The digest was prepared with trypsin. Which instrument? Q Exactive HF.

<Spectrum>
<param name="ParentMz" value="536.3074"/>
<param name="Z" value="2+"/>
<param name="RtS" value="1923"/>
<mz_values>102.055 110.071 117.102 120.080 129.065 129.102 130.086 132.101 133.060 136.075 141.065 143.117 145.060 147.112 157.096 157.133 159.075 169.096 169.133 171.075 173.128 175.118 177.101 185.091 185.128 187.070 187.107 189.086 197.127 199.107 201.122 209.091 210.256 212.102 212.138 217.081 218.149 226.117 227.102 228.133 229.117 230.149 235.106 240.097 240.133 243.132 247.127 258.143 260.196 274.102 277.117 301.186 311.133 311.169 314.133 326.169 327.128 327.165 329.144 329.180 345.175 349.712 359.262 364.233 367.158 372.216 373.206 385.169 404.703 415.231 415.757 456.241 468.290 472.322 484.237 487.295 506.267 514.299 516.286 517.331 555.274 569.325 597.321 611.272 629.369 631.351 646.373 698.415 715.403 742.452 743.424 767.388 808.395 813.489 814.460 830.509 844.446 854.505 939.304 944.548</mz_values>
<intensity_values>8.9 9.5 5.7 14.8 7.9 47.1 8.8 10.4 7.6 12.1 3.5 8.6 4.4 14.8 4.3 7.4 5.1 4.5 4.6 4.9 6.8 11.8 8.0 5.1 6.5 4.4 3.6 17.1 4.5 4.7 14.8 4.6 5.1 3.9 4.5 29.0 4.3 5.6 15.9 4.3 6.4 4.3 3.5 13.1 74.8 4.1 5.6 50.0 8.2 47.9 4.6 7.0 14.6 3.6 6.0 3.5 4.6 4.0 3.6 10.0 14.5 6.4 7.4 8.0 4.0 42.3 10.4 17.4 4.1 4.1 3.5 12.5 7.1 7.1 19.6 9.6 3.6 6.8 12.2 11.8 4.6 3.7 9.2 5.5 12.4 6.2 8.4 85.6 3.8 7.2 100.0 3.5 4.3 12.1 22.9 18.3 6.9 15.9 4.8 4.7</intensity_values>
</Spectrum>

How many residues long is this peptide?
Residue count: 11.

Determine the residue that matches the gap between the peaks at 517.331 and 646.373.
A gap of 129.042 fits glutamate (E), residue mass 129.043.

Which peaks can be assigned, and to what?
147.112 -> y1 +K, 260.196 -> y2 +L, 359.262 -> y3 +V, 517.331 -> y5 +SA, 646.373 -> y6 +E, 743.424 -> y7 +P, 372.216 -> y7++, 814.460 -> y8 +A, 145.060 -> b2 +GS, 258.143 -> b3 +L, 329.180 -> b4 +A, 555.274 -> b6 +PE, 129.102 -> y1-H2O, 130.086 -> y1-NH3, 240.133 -> b3-H2O, 311.169 -> b4-H2O, 230.149 -> a3, 301.186 -> a4, 314.133 -> internal PES, 385.169 -> internal APES, 484.237 -> internal PESAV, 597.321 -> internal PESAVL, 102.055 -> imm. E

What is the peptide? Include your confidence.
- GSLAPESAVLK	confident

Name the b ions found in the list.
b2, b3, b4 and b6.

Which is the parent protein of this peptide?
dihydroxy-acid dehydratase (LOC116304635, A0A6P8IVZ7, Actinia tenebrosa), residues 382 to 392.